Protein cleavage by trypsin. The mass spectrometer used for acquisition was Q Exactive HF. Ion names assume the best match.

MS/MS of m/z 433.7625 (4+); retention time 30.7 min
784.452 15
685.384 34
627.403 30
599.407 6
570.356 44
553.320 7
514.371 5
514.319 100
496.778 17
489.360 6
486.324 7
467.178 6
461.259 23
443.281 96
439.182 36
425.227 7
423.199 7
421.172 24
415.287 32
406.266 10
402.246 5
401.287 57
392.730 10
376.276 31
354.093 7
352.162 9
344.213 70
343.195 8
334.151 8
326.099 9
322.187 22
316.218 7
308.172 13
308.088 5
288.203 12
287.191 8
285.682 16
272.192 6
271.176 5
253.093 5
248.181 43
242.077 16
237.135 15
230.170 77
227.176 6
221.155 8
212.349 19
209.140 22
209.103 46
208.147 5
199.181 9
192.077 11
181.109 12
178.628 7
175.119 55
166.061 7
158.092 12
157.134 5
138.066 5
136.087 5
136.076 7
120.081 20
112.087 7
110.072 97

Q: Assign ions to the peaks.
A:
110.072  imm H
181.109  internal AH-CO
199.181  internal II-CO
209.103  internal AH
209.140  internal HV-CO
227.176  internal II
230.170  cleaved tag
237.135  internal HV
253.093  internal DH
285.682  y3²⁺
308.172  internal AHV
316.218  a1
322.187  internal IAH
343.195  y4²⁺
344.213  b1
352.162  internal HVD
376.276  y1
392.730  y5²⁺
415.287  a2
423.199  internal AHVD
443.281  b2
461.259  y6²⁺
486.324  a3
496.778  y7²⁺
514.319  b3
553.320  y8²⁺
570.356  y3
599.407  a4
627.403  b4
685.384  y4
784.452  y5

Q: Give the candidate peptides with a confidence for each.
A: (tmt)-NVAIIAHVDHGK(tmt), 99%